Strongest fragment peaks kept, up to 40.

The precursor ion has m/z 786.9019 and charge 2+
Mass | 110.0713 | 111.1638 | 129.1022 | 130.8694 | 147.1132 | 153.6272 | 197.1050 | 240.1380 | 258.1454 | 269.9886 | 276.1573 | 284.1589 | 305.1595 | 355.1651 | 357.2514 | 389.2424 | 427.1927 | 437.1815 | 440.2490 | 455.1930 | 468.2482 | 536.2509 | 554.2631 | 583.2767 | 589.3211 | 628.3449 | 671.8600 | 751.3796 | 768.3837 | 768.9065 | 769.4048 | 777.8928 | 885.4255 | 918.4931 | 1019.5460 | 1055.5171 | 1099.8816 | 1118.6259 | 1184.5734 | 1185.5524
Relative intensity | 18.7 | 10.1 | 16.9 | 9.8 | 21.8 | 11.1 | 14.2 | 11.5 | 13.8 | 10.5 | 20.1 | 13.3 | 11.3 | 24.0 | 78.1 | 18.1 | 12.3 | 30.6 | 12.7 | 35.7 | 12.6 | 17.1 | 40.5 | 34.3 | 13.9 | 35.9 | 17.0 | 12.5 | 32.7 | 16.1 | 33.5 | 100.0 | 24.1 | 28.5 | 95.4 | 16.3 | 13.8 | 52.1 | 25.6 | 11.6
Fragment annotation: 147.11 [y1 +K] | 276.16 [y2 +E] | 389.24 [y3 +L] | 589.32 [y5 +AE] | 918.49 [y8 +MVV] | 1019.55 [y9 +T] | 1118.63 [y10 +V] | 628.34 [y11^2+ +H] | 671.86 [y12^2+ +S] | 455.19 [b4] | 554.26 [b5 +V] | 885.43 [b8 +TMV] | 1055.52 [b10 +VA] | 1184.57 [b11 +E] | 129.10 [y1-18] | 258.15 [y2-18] | 437.18 [b4-18] | 536.25 [b5-18] | 777.89 [precursor-18^2+] | 110.07 [imm(H)]
Likeliest peptide: ETSHVTMVVAELEK [99%]
PTMs: none | Chemical formula: C67H113N17O24S | Calculated monoisotopic mass: 1571.7865 Da | Share of listed intensity explained: 62% | Bond coverage: 11 of 13 | Species: Mus musculus | Observed mass: 1571.789 Da | Residues whose order the peaks leave open: E1-T2, M7-V8

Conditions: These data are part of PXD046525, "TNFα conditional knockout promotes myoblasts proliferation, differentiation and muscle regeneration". Organism of origin: Mus musculus. Experimental condition: material: primary myoblasts; genotype: floxed control (Tnf flox); time: 2 days differentiation; extract: cytoplasmic protein fraction. Protease for the digest: trypsin. How were the spectra acquired? On Orbitrap Exploris 480, using HCD.